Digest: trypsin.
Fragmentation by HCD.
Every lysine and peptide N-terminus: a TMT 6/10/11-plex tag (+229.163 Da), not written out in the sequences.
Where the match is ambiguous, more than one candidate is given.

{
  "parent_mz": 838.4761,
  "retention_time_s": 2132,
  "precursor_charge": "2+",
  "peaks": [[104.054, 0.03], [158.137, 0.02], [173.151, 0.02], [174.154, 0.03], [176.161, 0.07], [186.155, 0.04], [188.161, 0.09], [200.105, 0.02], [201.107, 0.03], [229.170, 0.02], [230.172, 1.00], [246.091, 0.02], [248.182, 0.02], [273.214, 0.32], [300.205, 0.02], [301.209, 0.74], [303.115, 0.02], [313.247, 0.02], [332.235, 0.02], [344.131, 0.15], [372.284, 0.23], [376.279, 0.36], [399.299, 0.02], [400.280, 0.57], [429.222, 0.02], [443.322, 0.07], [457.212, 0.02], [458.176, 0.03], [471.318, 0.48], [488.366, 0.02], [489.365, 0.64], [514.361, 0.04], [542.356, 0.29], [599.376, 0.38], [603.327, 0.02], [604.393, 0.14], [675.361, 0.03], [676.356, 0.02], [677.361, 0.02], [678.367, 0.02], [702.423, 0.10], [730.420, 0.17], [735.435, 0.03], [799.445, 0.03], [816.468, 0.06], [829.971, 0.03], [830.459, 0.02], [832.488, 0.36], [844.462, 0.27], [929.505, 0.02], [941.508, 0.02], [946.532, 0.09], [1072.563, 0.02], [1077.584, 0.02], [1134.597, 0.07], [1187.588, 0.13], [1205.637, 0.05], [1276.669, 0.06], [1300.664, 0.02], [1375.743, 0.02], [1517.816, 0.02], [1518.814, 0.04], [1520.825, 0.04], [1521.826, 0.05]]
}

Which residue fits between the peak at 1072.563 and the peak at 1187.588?
Gap: 115.025 | Match: aspartate (D) | Residue mass: 115.027

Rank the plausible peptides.
AVAAGMNPMDLK
P(correct): 0.99

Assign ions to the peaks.
104.054 Imm-M; 200.105 int(AAG); 230.172 whole tag; 246.091 int(MN); 273.214 a1; 301.209 b1; 303.115 int(GMN); 344.131 int(PMD); 372.284 a2; 376.279 y1; 400.280 b2; 443.322 a3; 458.176 int(NPMD); 471.318 b3; 489.365 y2; 514.361 a4; 542.356 b4; 599.376 b5; 603.327 y9²⁺; 604.393 y3; 702.423 a6; 730.420 b6; 735.435 y4; 816.468 a7; 832.488 y5; 844.462 b7; 929.505 y6-NH3; 941.508 b8; 946.532 y6; 1072.563 b9; 1077.584 y7; 1134.597 y8; 1187.588 b10; 1205.637 y9; 1276.669 y10; 1300.664 b11; 1375.743 y11

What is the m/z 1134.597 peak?
m/z 1134.597 = y8; the last 8 residues (GMNPMDLK), charge 1+.

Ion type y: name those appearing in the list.
y1, y2, y3, y4, y5, y6, y7, y8, y9, y10 and y11.

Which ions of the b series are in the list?
b1, b2, b3, b4, b5, b6, b7, b8, b9, b10 and b11.